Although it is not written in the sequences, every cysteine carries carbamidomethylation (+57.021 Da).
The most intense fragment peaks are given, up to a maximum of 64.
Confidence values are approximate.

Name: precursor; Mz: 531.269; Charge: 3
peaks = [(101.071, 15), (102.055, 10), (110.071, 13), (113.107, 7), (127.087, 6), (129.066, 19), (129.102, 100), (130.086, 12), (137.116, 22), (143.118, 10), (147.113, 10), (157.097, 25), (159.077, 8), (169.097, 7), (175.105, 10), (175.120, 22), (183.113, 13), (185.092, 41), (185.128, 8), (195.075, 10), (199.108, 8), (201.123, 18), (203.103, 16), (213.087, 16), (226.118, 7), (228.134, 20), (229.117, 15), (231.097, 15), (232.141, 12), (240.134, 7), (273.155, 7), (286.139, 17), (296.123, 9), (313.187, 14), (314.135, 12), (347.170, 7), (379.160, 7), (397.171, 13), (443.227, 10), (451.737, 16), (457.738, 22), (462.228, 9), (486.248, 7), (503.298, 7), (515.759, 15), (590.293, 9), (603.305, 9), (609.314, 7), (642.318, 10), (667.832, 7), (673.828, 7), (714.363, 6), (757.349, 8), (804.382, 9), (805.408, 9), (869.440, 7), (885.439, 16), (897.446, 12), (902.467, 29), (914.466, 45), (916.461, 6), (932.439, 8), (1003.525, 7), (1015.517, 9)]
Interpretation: TGVETTTPSKQSNNK - high
Modifications: none | Formula: C64H110N20O27 | Cleavages seen: 10 of 14 | Organism: Homo sapiens | Precursor neutral mass: 1590.785 Da | Residues whose order the peaks leave open: T1-G2, S9-K10
Peaks accounted for: 147.113 (y1), 462.228 (y4), 590.293 (y5), 805.408 (y7), 902.467 (y8), 451.737 (y8^2), 1003.525 (y9), 603.305 (y11^2), 667.832 (y12^2), 159.077 (b2), 609.314 (b12^2), 129.102 (y1-18), 130.086 (y1-17), 885.439 (y8-17), 443.227 (y8-17^2), 240.134 (b3-18), 101.071 (imm. Q), 102.055 (imm. E)

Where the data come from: The sample was sourced from Homo sapiens. The sample: material: breast tumour tissue (FFPE) spiked with super-SILAC mix. The technique used to fragment the peptides was HCD.